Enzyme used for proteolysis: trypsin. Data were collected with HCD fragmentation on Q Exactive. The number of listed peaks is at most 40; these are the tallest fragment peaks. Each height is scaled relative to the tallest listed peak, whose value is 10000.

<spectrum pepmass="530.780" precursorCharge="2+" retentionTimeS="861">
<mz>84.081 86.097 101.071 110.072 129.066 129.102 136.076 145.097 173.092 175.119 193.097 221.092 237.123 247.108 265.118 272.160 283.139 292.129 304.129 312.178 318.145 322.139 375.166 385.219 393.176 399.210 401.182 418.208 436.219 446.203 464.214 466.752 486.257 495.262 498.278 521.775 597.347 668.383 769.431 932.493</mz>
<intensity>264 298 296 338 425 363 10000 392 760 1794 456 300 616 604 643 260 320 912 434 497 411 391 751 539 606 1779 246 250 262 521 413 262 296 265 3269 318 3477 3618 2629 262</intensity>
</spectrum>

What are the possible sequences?
AGYTAVVSHR (99%)

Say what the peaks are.
175.119 -> y1; 312.178 -> y2; 399.210 -> y3; 498.278 -> y4; 597.347 -> y5; 668.383 -> y6; 769.431 -> y7; 385.219 -> y7++; 932.493 -> y8; 466.752 -> y8++; 495.262 -> y9++; 129.066 -> b2; 292.129 -> b3; 393.176 -> b4; 464.214 -> b5; 486.257 -> y9-H2O++; 375.166 -> b4-H2O; 446.203 -> b5-H2O; 101.071 -> a2; 436.219 -> a5; 521.775 -> prec-H2O++; 145.097 -> internal TA-CO; 173.092 -> internal TA; 193.097 -> internal GY-CO; 221.092 -> internal GY; 237.123 -> internal YT-CO; 247.108 -> internal YT-H2O; 265.118 -> internal YT; 272.160 -> internal TAV; 304.129 -> internal GYT-H2O; 322.139 -> internal GYT; 110.072 -> H immonium; 136.076 -> Y immonium

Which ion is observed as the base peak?
Peak m/z 136.076 -> Y immonium: the immonium ion of tyrosine.

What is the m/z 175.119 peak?
Ion y1 is the peak at m/z 175.119: the last residue (R), charge 1+.

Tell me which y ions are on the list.
y1, y2, y3, y4, y5, y6, y7, y8 and y9.

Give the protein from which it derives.
Enolase (eno, A3DBQ5, Acetivibrio thermocellus), residues 361 to 370.